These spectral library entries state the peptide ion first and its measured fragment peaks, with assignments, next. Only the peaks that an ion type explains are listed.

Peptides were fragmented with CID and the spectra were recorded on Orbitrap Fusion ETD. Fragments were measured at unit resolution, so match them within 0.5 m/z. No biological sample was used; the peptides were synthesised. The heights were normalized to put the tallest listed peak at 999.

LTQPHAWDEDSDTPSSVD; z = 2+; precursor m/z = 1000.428
504.21 445 y(5)
605.27 141 y(6)
831.95 112 b(15)-H2O++
834.47 108 b(7)
840.82 86 b(15)++
875.42 397 b(16)-H2O++
884.46 183 b(16)++ or y(16)-H2O++
893.27 78 y(16)++
925.05 999 b(17)-H2O++
933.97 717 b(17)++
949.38 110 b(8)
950.32 71 b(8) iso1
991.28 121 precursor-H2O++
1193.59 189 b(10)
1280.48 69 b(11)
1395.56 278 b(12)
1396.56 72 b(12) iso1
1478.60 138 b(13)-H2O
1496.61 926 b(13)
1497.61 225 b(13) iso1
1657.64 101 y(15)
Estimated confidence: 99%